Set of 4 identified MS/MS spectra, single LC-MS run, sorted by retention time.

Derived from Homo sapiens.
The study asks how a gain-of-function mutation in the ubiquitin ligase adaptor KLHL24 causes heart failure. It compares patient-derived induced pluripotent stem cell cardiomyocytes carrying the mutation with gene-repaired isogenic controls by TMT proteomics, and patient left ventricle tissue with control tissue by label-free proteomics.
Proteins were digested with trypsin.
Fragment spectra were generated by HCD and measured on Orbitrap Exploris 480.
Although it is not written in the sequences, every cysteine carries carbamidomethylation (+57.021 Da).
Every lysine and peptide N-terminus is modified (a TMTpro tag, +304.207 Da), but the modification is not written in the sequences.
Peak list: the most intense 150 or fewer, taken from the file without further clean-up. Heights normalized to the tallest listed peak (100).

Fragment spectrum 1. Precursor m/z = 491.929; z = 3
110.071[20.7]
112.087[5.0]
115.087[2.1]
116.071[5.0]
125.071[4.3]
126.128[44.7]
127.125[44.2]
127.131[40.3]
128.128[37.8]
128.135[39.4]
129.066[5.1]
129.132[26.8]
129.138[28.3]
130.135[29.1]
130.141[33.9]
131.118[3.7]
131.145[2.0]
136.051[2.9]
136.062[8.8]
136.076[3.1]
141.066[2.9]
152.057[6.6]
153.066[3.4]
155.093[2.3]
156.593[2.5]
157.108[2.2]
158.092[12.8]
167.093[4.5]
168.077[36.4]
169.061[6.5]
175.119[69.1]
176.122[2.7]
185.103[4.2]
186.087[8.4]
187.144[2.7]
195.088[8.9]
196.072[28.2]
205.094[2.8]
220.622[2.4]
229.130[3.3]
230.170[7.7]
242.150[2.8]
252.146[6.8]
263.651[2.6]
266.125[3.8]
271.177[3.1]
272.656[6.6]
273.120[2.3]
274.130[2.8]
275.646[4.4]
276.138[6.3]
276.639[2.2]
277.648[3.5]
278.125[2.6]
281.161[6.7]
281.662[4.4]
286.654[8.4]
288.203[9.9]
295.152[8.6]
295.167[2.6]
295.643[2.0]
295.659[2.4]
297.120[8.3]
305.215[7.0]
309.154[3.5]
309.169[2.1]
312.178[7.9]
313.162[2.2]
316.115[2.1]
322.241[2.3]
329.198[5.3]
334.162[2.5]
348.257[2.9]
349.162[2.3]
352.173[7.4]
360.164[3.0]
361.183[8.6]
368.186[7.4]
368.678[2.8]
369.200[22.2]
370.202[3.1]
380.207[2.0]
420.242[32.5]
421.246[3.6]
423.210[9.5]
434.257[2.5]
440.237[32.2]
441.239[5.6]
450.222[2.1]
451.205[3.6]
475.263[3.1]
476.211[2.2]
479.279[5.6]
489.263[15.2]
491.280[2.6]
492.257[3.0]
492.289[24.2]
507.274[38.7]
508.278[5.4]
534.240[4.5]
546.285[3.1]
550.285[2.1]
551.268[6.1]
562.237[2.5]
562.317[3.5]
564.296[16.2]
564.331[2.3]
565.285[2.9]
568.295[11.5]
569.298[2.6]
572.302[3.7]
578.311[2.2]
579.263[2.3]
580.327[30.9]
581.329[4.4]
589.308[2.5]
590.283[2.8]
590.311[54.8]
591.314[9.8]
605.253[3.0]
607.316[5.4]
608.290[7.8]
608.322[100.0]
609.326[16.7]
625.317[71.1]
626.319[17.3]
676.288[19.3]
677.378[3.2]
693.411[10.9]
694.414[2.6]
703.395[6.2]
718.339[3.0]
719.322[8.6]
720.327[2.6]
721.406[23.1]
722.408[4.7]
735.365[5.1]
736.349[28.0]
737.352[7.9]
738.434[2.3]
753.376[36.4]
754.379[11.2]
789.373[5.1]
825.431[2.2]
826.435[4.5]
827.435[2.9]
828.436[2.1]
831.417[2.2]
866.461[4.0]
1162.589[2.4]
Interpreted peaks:
175.119	y1
312.178	y2
156.593	y2 2+
369.200	y3
185.103	y3 2+
440.237	y4
220.622	y4 2+
568.295	y5
625.317	y6
313.162	y6 2+
753.376	y7
866.461	y8
420.242	b1
507.274	b2
608.322	b3
721.406	b4
157.108	y1-H2O
158.092	y1-NH3
295.152	y2-NH3
352.173	y3-NH3
423.210	y4-NH3
551.268	y5-NH3
276.138	y5-NH3 2+
608.290	y6-NH3
736.349	y7-NH3
368.678	y7-NH3 2+
489.263	b2-H2O
590.311	b3-H2O
703.395	b4-H2O
479.279	a2
580.327	a3
693.411	a4
129.066	internal-AG
167.093	internal-GH-CO
186.087	internal-QG
195.088	internal-GH
242.150	internal-LQ
266.125	internal-AGH
110.071	H immonium
112.087	R-NH3 immonium
305.215	cleaved tag
126.128	tag reporter
127.125	tag reporter
127.131	tag reporter
128.128	tag reporter
128.135	tag reporter
129.132	tag reporter
129.138	tag reporter
130.135	tag reporter
130.141	tag reporter
131.145	tag reporter
176.122	y1 isotope
276.639	y5-NH3 2+ isotope
370.202	y3 isotope
421.246	b1 isotope
441.239	y4 isotope
508.278	b2 isotope
569.298	y5 isotope
581.329	a3 isotope
591.314	b3-H2O isotope
609.326	b3 isotope
626.319	y6 isotope
694.414	a4 isotope
722.408	b4 isotope
737.352	y7-NH3 isotope
754.379	y7 isotope
Best hit: DSTLQGQAGHR (very high, 99%)

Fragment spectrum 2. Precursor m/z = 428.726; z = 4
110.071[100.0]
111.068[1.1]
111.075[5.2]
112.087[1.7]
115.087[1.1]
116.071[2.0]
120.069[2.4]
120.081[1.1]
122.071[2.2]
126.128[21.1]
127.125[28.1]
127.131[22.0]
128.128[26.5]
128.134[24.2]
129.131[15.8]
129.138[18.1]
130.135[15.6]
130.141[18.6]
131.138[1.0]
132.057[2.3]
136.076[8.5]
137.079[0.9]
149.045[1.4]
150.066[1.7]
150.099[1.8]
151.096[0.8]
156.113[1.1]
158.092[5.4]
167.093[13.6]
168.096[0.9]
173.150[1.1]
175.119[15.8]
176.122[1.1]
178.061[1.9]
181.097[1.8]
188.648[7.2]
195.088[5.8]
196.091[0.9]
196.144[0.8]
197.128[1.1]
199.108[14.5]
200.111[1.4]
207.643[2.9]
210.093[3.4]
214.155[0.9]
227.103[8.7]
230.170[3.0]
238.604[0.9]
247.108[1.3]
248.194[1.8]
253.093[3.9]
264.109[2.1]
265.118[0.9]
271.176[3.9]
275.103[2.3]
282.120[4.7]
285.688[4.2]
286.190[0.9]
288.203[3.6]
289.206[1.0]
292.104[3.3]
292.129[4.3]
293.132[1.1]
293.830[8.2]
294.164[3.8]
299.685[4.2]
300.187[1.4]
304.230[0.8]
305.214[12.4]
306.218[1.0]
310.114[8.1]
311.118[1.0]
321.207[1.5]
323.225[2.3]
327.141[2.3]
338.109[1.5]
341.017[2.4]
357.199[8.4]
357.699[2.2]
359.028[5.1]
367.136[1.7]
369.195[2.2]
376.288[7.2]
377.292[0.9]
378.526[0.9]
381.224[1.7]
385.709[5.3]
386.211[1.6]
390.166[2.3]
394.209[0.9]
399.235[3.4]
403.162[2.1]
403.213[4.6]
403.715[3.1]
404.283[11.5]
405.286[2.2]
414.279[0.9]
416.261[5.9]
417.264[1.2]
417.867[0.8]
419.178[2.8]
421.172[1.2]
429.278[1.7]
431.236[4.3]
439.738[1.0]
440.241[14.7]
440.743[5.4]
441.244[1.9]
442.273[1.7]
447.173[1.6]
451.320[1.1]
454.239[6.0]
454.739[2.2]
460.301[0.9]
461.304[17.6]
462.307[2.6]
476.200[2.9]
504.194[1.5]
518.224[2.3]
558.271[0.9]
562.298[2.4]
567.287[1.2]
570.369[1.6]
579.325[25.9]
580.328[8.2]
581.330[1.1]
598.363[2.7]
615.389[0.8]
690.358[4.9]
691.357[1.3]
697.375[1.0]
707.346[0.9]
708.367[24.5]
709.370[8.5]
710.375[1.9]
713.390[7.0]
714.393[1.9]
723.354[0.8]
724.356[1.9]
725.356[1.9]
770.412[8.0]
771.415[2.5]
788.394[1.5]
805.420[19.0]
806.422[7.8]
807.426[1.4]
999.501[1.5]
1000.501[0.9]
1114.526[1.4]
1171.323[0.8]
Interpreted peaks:
175.119	y1
288.203	y2
416.261	y3
579.325	y4
708.367	y5
805.420	y6
403.213	y6 2+
999.501	y8
1114.526	y9
417.867	y10 3+
404.283	b1
461.304	b2
598.363	b3
299.685	b3 2+
713.390	b4
357.199	b4 2+
770.412	b5
385.709	b5 2+
454.239	b6 2+
567.287	b8 2+
378.526	b8 3+
158.092	y1-NH3
271.176	y2-NH3
399.235	y3-NH3
562.298	y4-NH3
690.358	y5-H2O
788.394	y6-NH3
394.209	y6-H2O 2+
376.288	a1
570.369	a3
167.093	internal-GH-CO
195.088	internal-GH
199.108	internal-PE-CO
227.103	internal-PE
253.093	internal-HD
292.129	internal-YQ
310.114	internal-GHD
367.136	internal-GHDG
390.166	internal-PEY
403.162	internal-EYQ-H2O
421.172	internal-EYQ
447.173	internal-HDGH
518.224	internal-PEYQ
110.071	H immonium
112.087	R-NH3 immonium
136.076	Y immonium
305.214	cleaved tag
126.128	tag reporter
127.125	tag reporter
127.131	tag reporter
128.128	tag reporter
128.134	tag reporter
129.131	tag reporter
129.138	tag reporter
130.135	tag reporter
130.141	tag reporter
131.138	tag reporter
111.075	H immonium isotope
137.079	Y immonium isotope
168.096	internal-GH-CO isotope
176.122	y1 isotope
196.091	internal-GH isotope
200.111	internal-PE-CO isotope
289.206	y2 isotope
293.132	internal-YQ isotope
300.187	b3 2+ isotope
306.218	cleaved tag isotope
311.118	internal-GHD isotope
357.699	b4 2+ isotope
377.292	a1 isotope
386.211	b5 2+ isotope
403.715	y6 2+ isotope
405.286	b1 isotope
417.264	y3 isotope
454.739	b6 2+ isotope
462.307	b2 isotope
580.328	y4 isotope
581.330	y4 2nd isotope
691.357	y5-H2O isotope
709.370	y5 isotope
710.375	y5 2nd isotope
714.393	b4 isotope
771.415	b5 isotope
806.422	y6 isotope
807.426	y6 2nd isotope
1000.501	y8 isotope
Best hit: VGHDGHPEYQIR (very high, 99%)

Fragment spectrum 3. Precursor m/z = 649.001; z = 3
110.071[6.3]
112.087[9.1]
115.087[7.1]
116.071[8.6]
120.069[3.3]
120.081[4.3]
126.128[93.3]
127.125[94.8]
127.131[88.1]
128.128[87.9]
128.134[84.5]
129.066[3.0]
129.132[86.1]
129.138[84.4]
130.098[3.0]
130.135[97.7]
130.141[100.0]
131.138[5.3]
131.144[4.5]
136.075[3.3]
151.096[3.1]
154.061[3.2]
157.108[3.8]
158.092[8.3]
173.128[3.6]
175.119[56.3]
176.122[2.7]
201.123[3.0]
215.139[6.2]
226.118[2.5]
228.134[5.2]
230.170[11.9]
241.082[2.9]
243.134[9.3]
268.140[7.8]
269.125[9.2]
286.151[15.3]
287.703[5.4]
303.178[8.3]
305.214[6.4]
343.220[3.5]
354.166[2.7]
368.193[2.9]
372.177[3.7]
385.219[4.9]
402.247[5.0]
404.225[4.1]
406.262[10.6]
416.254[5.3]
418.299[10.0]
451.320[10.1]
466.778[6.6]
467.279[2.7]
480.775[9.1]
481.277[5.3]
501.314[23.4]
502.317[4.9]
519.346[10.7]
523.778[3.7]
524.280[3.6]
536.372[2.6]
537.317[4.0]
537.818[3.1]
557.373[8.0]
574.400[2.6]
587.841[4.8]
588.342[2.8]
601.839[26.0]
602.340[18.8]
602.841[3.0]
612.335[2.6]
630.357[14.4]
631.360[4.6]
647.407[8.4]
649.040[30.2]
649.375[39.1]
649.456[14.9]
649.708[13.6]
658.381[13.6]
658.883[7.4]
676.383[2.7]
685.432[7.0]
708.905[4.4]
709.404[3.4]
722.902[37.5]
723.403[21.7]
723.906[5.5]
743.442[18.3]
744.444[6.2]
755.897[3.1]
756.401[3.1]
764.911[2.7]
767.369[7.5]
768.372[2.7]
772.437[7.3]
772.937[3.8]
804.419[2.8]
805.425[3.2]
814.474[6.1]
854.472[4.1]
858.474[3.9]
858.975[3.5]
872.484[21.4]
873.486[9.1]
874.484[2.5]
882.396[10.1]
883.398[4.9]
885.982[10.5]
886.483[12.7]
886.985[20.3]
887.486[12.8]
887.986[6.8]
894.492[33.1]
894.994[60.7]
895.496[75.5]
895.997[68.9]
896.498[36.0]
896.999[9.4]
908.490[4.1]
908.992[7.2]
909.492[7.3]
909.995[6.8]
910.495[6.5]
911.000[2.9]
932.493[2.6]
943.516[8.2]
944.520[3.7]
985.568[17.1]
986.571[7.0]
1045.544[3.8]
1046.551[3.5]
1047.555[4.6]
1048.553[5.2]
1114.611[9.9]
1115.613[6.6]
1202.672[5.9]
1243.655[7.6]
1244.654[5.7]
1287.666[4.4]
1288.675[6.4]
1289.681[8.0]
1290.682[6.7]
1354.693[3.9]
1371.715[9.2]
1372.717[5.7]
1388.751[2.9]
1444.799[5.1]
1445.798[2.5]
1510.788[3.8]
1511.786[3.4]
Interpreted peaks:
175.119	y1
303.178	y2
404.225	y3
767.369	y6
882.396	y7
406.262	b1
519.346	b2
157.108	y1-H2O
158.092	y1-NH3
286.151	y2-NH3
932.493	b6-H2O
112.087	R-NH3 immonium
120.081	F immonium
305.214	cleaved tag
126.128	tag reporter
127.125	tag reporter
127.131	tag reporter
128.128	tag reporter
128.134	tag reporter
129.132	tag reporter
129.138	tag reporter
130.135	tag reporter
130.141	tag reporter
131.138	tag reporter
131.144	tag reporter
176.122	y1 isotope
768.372	y6 isotope
883.398	y7 isotope
Best hit: TLQTDSIDSFETQR (very high, 99%)
Likely also present: IRQEEIEIEVVQR [z=3] - y3 402.247, y4 501.314, b2 574.400, y5 630.357, y6 743.442, y7 872.484, y8 985.568, y9 1114.611, b7 1202.672, y10 1243.655, y11 1371.715, b9 1444.799

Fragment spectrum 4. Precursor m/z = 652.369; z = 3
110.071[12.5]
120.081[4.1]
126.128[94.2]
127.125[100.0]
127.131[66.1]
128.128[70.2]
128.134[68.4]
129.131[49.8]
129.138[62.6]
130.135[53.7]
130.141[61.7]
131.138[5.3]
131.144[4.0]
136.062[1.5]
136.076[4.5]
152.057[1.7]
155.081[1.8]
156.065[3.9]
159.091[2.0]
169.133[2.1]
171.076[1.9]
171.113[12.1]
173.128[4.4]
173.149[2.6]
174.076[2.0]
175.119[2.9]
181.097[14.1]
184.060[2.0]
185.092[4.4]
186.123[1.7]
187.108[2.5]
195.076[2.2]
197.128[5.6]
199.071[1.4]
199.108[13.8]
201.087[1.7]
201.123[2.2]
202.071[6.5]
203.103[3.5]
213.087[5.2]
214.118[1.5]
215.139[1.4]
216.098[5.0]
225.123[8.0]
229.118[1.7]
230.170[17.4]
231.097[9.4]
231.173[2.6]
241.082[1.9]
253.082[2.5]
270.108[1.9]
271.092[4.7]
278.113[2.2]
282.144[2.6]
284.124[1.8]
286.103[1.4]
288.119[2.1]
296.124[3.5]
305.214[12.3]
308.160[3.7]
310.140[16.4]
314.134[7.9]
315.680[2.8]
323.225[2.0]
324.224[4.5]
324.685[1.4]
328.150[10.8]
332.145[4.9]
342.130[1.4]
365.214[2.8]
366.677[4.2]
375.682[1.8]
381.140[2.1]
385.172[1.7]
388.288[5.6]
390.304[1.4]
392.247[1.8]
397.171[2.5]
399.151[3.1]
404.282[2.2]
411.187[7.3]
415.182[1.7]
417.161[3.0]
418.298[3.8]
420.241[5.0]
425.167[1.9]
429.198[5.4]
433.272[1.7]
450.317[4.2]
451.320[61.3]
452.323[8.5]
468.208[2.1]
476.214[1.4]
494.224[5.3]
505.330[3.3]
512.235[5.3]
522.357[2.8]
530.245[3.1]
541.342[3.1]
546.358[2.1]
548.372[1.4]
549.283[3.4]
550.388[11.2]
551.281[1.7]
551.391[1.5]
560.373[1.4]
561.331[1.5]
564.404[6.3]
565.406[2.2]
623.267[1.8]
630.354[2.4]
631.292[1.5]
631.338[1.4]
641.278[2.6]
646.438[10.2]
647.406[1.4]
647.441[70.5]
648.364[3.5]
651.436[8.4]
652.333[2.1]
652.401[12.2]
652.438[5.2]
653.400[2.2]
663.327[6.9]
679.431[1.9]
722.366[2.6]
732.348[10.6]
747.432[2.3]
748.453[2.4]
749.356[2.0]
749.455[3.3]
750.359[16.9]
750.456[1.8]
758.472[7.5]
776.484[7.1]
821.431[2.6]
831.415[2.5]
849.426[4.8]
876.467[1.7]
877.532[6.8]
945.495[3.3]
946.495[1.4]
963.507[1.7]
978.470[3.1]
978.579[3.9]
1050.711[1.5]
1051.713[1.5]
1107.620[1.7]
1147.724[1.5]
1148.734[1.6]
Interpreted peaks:
451.320	y1
550.388	y2
679.431	y3
433.272	b1
561.331	b2
648.364	b3
747.432	b4
876.467	b5
963.507	b6
630.354	b3-H2O
631.338	b3-NH3
945.495	b6-H2O
305.214	cleaved tag
126.128	tag reporter
127.125	tag reporter
127.131	tag reporter
128.128	tag reporter
128.134	tag reporter
129.131	tag reporter
129.138	tag reporter
130.135	tag reporter
130.141	tag reporter
131.138	tag reporter
131.144	tag reporter
452.323	y1 isotope
551.391	y2 isotope
946.495	b6-H2O isotope
Best hit: QQSVESLAEEVK (high, 90%)